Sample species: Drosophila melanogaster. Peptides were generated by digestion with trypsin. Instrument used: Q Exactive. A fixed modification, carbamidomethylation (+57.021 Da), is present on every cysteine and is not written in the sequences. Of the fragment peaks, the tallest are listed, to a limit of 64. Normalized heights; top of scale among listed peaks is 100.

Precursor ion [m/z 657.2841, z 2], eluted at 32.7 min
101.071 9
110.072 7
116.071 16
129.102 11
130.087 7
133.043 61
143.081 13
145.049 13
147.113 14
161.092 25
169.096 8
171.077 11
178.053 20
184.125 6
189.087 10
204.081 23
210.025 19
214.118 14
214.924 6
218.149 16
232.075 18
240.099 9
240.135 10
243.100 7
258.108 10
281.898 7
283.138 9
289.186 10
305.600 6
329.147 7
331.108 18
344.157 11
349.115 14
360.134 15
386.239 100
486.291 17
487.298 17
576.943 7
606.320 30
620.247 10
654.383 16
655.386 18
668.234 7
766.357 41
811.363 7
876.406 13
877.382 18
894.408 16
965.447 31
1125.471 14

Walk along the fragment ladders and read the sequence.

The precursor ion at m/z 657.2841 carries charge 2+, so its neutral mass is 1312.554 Da.

In the y series, reading runs from the C-terminus and begins at water plus a proton (19.018):
y1 147.113: +128.095 = K
y2 218.149: +71.036 = A
y3 289.186: +71.037 = A
y4 386.239: +97.053 = P
y6 606.320: +220.081 = a gap (could be G + Y, in either order)
y7 766.357: +160.037 = C(+57.02)
y8 894.408: +128.051 = Q
y9 965.447: +71.039 = A
y10 1125.471: +160.024 = C(+57.02)
Gap between the last y ion and the whole peptide (MH+): 188.09 = a gap (could be S + T, in either order)

b ladder from the N-terminus, baseline proton = 1.007:
b2 189.087: +188.080 = a gap (could be G + M, or S + T, in either order)
b3 349.115: +160.028 = C(+57.02)

So far the sequence reads [gap 188.080]CAQC[gap 220.081]PAAK, with masses in place of the unread parts.

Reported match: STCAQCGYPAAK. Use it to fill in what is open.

ST weighs 188.080, for the gap of 188.080.
GY weighs 220.085, for the gap of 220.081.
Total: 1312.554 Da calculated, 1312.554 Da from the precursor.

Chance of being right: 0.99
Fragment ions: y4 at 386.239 | immonium C(cam) at 133.043 | y7 at 766.357 | y9 at 965.447 | y6 at 606.320 | a2 at 161.092 | CA-28 internal at 204.081 | y8-17 at 877.382 | CA internal at 232.075 | b3-18 at 331.108 | y2 at 218.149 | y8 at 894.408 | CAQ internal at 360.134 | y1 at 147.113 | b3 at 349.115 | y10 at 1125.471 | AA internal at 143.081 | y1-18 at 129.102 | b2-18 at 171.077 | y3 at 289.186 | PAA internal at 240.135 | b2 at 189.087 | immonium Q at 101.071 | PA internal at 169.096 | y1-17 at 130.087